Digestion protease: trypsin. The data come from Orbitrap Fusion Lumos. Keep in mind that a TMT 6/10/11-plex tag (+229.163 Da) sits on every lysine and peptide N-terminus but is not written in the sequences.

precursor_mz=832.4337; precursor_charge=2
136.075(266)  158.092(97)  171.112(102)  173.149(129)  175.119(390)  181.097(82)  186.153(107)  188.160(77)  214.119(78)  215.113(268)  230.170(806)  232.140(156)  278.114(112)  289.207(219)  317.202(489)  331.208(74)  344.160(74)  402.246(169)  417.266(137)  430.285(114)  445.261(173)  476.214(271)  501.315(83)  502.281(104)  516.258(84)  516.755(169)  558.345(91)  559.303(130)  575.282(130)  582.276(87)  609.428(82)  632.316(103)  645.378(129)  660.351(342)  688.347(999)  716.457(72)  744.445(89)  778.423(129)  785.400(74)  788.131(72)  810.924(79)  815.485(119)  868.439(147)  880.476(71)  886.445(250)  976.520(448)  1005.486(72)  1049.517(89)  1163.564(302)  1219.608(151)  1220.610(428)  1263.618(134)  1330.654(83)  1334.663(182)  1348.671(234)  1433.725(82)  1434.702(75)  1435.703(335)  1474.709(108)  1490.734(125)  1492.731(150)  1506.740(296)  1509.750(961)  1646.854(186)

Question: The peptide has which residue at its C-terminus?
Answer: Residue: arginine (R).

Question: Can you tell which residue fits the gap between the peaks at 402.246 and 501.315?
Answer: A difference of 99.069 is observed; it matches valine (V), residue mass 99.068.

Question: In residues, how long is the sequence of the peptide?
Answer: Residue count: 14.

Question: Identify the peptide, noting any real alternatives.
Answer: SQGGEPTYNVAVGR
Confidence: 99%

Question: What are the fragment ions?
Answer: 175.119 (y1), 232.140 (y2), 331.208 (y3), 402.246 (y4), 501.315 (y5), 778.423 (y7), 976.520 (y9), 1219.608 (y12), 317.202 (b1), 445.261 (b2), 502.281 (b3), 559.303 (b4), 688.347 (b5), 785.400 (b6), 886.445 (b7), 1049.517 (b8), 1163.564 (b9), 158.092 (y1-NH3), 215.113 (y2-NH3), 1330.654 (y13-NH3), 868.439 (b7-H2O), 289.207 (a1), 417.266 (a2), 660.351 (a5), 171.112 (internal VA), 214.119 (internal NV), 278.114 (internal YN), 476.214 (internal PTYN), 575.282 (internal PTYNV), 136.075 (Y immonium), 230.170 (whole tag)

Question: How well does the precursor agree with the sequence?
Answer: Calculation gives m/z 832.4337, hence an error of 0.0 ppm.

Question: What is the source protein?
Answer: Profilin (PFN2, A0A8I3PHS5), residues 413 to 426; number of other genes with the same peptide: 2.

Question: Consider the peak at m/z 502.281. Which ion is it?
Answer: Assignment for m/z 502.281: b3, i.e. the first 3 residues (SQG), charge 1+.

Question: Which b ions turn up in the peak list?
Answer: b1, b2, b3, b4, b5, b6, b7, b8 and b9.